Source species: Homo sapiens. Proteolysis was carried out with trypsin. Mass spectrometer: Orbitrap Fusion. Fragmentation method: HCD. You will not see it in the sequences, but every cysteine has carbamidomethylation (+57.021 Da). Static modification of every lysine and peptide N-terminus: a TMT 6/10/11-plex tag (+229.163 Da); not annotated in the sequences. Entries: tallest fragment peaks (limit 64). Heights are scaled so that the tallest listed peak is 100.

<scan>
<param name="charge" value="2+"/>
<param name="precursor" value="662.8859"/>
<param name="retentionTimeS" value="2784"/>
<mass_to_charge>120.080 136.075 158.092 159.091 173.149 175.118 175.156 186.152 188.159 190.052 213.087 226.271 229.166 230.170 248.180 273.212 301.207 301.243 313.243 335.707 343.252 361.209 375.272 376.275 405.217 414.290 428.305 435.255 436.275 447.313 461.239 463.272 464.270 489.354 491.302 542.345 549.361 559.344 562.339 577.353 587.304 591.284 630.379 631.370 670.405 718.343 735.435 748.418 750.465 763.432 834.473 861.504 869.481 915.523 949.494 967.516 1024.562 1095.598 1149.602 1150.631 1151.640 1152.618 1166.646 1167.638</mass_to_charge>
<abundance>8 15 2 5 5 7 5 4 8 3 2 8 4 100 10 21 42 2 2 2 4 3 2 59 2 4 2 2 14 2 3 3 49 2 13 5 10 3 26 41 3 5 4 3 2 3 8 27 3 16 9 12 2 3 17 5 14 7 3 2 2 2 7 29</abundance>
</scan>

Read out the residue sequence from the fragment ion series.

The precursor ion at m/z 662.8859 carries charge 2+, so its neutral mass is 1323.757 Da.

y series read C-terminus first; origin at water plus a proton (19.018):
y1 376.275: +357.257 = K(+229.16)
y2 491.302: +115.027 = D
y3 562.339: +71.037 = A
y4 748.418: +186.079 = W
y5 861.504: +113.086 = L/I
y6 1024.562: +163.058 = Y
MH+ exceeds the last y ion by 300.20, corresponding to A with the terminal +229.16

Start at 1.007 (a proton) and follow the b series from the N-terminus:
b1 301.207: +300.200 = A with the terminal +229.16
b2 464.270: +163.063 = Y
b3 577.353: +113.083 = L/I
b4 763.432: +186.079 = W
b5 834.473: +71.041 = A
b6 949.494: +115.021 = D
MH+ minus water minus the last b ion: 357.26 = K(+229.16)

For the matched peptide, AYLWADK, the calculated mass is 1323.759 Da. These steps cannot tell L from I.

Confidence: 99%
Marked peaks:
imm. Y	136.075
imm. W	159.091
intact tag	230.170
a1	273.212
b1	301.207
y1	376.275
a2	436.275
b2	464.270
y2	491.302
a3	549.361
b3-H2O	559.344
y3	562.339
b3	577.353
a4	735.435
y4	748.418
b4	763.432
b5	834.473
y5	861.504
b6	949.494
y6	1024.562